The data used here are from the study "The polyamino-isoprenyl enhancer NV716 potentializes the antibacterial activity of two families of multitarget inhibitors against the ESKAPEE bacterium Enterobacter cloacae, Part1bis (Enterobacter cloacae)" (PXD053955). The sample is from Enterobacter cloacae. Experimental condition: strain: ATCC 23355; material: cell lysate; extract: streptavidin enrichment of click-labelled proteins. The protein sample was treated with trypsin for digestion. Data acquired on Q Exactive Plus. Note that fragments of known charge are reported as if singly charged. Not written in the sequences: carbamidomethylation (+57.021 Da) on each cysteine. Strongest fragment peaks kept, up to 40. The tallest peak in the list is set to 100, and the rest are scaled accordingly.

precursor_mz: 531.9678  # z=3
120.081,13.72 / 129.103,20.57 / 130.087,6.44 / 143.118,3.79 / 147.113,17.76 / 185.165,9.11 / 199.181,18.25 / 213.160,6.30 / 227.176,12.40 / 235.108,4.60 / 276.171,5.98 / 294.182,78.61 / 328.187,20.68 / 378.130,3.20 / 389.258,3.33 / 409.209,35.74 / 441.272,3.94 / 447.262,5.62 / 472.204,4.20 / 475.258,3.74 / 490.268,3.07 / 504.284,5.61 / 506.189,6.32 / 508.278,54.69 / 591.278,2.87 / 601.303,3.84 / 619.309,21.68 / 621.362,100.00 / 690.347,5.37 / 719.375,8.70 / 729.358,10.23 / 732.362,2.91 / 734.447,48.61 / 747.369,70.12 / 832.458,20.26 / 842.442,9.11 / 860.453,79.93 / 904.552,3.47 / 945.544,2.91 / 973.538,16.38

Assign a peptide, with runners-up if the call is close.
KLFDDAGLILVDFK
Match confidence: 0.99

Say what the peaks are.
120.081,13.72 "imm F" / 129.103,20.57 "y1-18" / 130.087,6.44 "y1-17" / 143.118,3.79 "unknown" / 147.113,17.76 "y1" / 185.165,9.11 "internal LV-28" / 199.181,18.25 "internal LI-28" / 213.160,6.30 "internal LV" / 227.176,12.40 "internal LI" / 235.108,4.60 "unknown" / 276.171,5.98 "y2-18" / 294.182,78.61 "y2" / 328.187,20.68 "internal LVD" / 378.130,3.20 "internal FDD" / 389.258,3.33 "b3" / 409.209,35.74 "y3" / 441.272,3.94 "internal ILVD" / 447.262,5.62 "unknown" / 472.204,4.20 "unknown" / 475.258,3.74 "internal LVDF" / 490.268,3.07 "y4-18" / 504.284,5.61 "b4" / 506.189,6.32 "unknown" / 508.278,54.69 "y4" / 591.278,2.87 "unknown" / 601.303,3.84 "b5-18" / 619.309,21.68 "b5" / 621.362,100.00 "y5" / 690.347,5.37 "b6" / 719.375,8.70 "a7" / 729.358,10.23 "b7-18" / 732.362,2.91 "unknown" / 734.447,48.61 "y6" / 747.369,70.12 "b7" / 832.458,20.26 "a8" / 842.442,9.11 "b8-18" / 860.453,79.93 "b8" / 904.552,3.47 "y8" / 945.544,2.91 "a9" / 973.538,16.38 "b9"

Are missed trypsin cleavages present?
After K1; 1 in total.